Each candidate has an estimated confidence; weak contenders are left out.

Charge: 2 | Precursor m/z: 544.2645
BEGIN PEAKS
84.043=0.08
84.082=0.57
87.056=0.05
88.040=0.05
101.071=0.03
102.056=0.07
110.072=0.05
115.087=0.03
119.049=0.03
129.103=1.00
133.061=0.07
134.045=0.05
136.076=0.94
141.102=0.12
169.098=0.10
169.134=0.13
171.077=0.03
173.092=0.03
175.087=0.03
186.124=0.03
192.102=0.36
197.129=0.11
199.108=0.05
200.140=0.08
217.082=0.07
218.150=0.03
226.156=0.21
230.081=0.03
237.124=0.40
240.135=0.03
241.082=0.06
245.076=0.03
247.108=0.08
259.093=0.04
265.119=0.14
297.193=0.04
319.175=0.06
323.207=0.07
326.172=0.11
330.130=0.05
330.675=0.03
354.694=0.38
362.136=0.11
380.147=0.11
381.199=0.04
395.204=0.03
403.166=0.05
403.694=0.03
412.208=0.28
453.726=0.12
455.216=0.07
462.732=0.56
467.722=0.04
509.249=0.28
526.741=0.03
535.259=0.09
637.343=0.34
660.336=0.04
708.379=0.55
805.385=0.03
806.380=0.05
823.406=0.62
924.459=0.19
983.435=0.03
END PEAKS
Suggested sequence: YTDAKNRGY
Conf.: 0.99
Lower-ranked matches: -
PTMs: none; Theoretical neutral mass: 1086.5094 Da; Error: +4.6 ppm; Share of listed intensity explained: 64%; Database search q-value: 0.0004; From protein: Large ribosomal subunit protein uL15m (MRPL15, Q9P015); Neutral mass: 1086.514 Da
Annotation: 395.204 = y3, 509.249 = y4, 637.343 = y5, 319.175 = y5^2+, 708.379 = y6, 354.694 = y6^2+, 823.406 = y7, 412.208 = y7^2+, 924.459 = y8, 462.732 = y8^2+, 265.119 = b2, 380.147 = b3, 453.726 = b8^2+, 806.380 = y7-NH3, 403.694 = y7-NH3^2+, 247.108 = b2-H2O, 362.136 = b3-H2O, 237.124 = a2, 535.259 = precursor-H2O^2+, 200.140 = int AK, 217.082 = int TD, 84.082 = immonium K-NH3, 87.056 = immonium N, 88.040 = immonium D, 136.076 = immonium Y

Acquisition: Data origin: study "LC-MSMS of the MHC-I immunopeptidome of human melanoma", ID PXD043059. The sample material stems from Homo sapiens. Sample details: extract: MHC class I immunoprecipitated peptides. Undigested sample; no protease applied. Mass spectrometer: orbitrap.